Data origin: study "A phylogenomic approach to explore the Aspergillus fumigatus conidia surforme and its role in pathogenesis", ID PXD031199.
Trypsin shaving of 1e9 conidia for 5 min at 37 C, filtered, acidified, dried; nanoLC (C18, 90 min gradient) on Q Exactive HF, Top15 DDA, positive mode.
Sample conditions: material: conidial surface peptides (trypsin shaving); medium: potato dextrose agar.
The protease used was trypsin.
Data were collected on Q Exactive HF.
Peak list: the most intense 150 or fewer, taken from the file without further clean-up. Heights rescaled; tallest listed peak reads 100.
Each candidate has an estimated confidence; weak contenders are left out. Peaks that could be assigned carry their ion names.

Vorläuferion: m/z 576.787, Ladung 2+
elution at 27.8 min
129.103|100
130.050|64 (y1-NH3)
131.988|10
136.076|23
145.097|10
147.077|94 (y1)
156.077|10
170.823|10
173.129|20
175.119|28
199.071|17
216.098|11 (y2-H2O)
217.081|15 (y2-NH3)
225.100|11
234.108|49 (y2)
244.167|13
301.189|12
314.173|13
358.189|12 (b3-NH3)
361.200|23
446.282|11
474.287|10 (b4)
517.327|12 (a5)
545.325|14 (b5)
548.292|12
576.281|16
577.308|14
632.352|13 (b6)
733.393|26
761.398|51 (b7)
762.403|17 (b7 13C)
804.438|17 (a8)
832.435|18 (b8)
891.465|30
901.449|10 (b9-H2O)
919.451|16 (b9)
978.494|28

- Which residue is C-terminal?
  Q (glutamine).

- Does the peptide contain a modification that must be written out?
  No modification to report.

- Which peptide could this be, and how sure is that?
  FRAVASEASSQ 99%

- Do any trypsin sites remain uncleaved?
  Missed after R2; count 1.

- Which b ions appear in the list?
  b4, b5, b6, b7, b8 and b9.

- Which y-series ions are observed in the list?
  y1 and y2.

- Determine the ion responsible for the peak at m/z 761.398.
  m/z 761.398 is assigned as b7, that is, the first 7 residues (FRAVASE), charge 1+.